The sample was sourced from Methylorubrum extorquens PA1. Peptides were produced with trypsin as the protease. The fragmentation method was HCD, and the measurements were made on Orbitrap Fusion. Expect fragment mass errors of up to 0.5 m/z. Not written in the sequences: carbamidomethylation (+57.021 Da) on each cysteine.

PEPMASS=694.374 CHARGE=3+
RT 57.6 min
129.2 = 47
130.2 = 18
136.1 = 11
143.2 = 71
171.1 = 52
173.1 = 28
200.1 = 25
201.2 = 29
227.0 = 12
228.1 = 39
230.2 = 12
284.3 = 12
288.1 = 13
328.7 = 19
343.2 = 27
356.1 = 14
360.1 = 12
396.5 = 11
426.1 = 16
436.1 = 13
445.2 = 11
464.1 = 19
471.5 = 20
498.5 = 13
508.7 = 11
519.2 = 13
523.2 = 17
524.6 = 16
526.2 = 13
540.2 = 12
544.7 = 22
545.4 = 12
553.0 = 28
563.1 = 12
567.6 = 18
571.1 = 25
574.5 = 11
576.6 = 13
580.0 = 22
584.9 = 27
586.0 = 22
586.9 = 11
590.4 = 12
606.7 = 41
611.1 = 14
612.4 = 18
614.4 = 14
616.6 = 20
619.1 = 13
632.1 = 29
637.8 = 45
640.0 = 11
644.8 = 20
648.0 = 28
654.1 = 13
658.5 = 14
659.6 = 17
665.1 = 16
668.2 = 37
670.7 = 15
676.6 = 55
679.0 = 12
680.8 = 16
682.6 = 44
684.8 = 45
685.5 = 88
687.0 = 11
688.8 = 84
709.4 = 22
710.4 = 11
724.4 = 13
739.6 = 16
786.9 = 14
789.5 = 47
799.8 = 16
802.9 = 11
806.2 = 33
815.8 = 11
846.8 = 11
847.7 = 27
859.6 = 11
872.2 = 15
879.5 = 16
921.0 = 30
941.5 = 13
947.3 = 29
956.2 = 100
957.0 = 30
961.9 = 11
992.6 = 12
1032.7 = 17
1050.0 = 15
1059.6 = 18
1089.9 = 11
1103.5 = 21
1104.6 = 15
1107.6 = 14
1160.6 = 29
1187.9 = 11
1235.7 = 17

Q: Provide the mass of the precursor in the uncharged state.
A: Subtract 1.00728 from the m/z and multiply the result by 3: 2080.100 Da.

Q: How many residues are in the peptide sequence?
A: Its length is 19 residues.

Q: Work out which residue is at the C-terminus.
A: The residue is lysine (K).

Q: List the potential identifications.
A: {"AVANDYIVKDIGLADYGRK": 0.99}

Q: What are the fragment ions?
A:
- 360.1: y3
- 523.2: y4
- 709.4: y6
- 879.5: y8
- 992.6: y9
- 1107.6: y10
- 1235.7: y11
- 668.2: y12 2+
- 724.4: y13 2+
- 806.2: y14 2+
- 956.2: y17 2+
- 637.8: y17 3+
- 171.1: b2
- 356.1: b4
- 687.0: b13 2+
- 129.2: y1-H2O
- 143.2: a2
- 545.4: b10 2+ or y10-H2O 2+
- 688.8: prec-H2O 3+
- 136.1: imm. Y
- 710.4: y6 isotope

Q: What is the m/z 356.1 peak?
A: Ion: b4. m/z: 356.1. Corresponds to the first 4 residues (AVAN), charge 1+.

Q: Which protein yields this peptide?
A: Adenosylhomocysteinase (ahcY, A9VYP7), residues 2 to 20.

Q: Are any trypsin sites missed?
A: Yes, 2; the enzyme did not cut after K9 and R18.